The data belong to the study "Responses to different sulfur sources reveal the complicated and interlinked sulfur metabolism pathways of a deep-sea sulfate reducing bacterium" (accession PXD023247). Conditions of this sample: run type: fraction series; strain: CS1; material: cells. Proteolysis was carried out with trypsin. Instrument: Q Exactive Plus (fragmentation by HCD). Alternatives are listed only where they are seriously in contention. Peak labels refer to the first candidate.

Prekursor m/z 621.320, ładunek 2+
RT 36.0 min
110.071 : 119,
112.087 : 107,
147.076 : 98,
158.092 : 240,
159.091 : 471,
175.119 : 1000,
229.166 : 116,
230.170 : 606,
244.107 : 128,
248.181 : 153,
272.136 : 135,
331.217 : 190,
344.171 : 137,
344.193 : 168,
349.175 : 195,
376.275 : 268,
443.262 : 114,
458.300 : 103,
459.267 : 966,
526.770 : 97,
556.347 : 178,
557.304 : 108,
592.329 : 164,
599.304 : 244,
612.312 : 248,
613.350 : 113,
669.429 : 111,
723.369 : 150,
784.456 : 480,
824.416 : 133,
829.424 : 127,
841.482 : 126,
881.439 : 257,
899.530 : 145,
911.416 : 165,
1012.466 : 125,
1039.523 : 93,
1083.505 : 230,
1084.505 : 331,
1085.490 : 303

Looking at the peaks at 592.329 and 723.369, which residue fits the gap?
That is a gap of 131.040, so it matches methionine (M) (residue mass 131.040).

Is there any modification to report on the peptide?
Yes. To report: a TMT 6/10/11-plex tag on the N-terminus.

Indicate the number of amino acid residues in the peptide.
Peptide length = 8 residues.

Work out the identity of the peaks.
m/z 175.119: y1 +R
m/z 911.416: y7
m/z 331.217: b1 +[TMT6plex]-T
m/z 592.329: b3 +FN
m/z 723.369: b4 +M
m/z 824.416: b5 +T
m/z 881.439: b6 +G
m/z 158.092: y1-NH3
m/z 344.171: y2-NH3
m/z 612.312: prec-H2O 2+
m/z 112.087: imm(R-NH3)
m/z 159.091: imm(W)
m/z 230.170: whole tag

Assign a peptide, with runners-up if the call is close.
1. [TMT6plex]-TFNMTGWR, very high

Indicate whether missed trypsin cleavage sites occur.
Missed sites: 0.

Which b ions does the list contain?
b1, b3, b4, b5 and b6.

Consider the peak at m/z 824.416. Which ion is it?
m/z 824.416 is assigned as b5, that is, the first 5 residues (TFNMT), charge 1+.